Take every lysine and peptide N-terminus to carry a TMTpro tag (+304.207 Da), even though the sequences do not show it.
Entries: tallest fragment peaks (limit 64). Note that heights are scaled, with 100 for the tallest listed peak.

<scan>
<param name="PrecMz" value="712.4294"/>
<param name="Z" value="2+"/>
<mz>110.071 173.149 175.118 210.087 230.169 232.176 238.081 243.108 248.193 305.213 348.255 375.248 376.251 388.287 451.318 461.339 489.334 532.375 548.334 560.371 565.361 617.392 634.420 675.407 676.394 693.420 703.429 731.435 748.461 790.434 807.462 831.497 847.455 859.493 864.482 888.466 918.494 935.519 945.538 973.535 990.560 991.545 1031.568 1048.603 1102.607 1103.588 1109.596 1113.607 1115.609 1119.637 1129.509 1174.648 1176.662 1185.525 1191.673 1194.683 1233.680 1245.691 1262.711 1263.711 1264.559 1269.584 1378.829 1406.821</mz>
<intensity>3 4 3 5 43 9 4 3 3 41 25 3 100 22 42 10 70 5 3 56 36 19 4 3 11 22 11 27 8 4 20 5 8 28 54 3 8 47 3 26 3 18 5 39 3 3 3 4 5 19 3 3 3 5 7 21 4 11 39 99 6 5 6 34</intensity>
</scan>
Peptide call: ALAGNQNK (confident)
Mods: only the fixed ones
Calculated mass: 1422.8440 Da
Share of listed intensity explained: 63%
Bond coverage: 7 of 7
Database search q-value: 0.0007
Protein match: Murinoglobulin-1 (Mug1, P28665)
Species: Mus musculus
Observed mass: 1422.844 Da
Order not shown by the fragments: none
Identified fragments: 243.108: NQ internal, 305.213: intact tag, 348.255: a(1), 376.251: b(1), 451.318: y(1), 461.339: a(2), 489.334: b(2), 532.375: a(3), 548.334: y(2)-NH3, 560.371: b(3), 565.361: y(2), 617.392: b(4), 675.407: y(3)-H2O, 676.394: y(3)-NH3, 693.420: y(3), 731.435: b(5), 790.434: y(4)-NH3, 807.462: y(4), 831.497: a(6), 847.455: y(5)-NH3, 859.493: b(6), 864.482: y(5), 918.494: y(6)-NH3, 935.519: y(6), 945.538: a(7), 973.535: b(7), 1031.568: y(7)-NH3, 1048.603: y(7)

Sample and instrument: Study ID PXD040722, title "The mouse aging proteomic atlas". The sample analysed here came from Mus musculus. Recorded for this sample: strain: C57BL/6J; genotype: wild type; mixed in run: ages 6, 15, 24 and 30 months. Enzyme: trypsin. Note that the instrument was Orbitrap Fusion Lumos.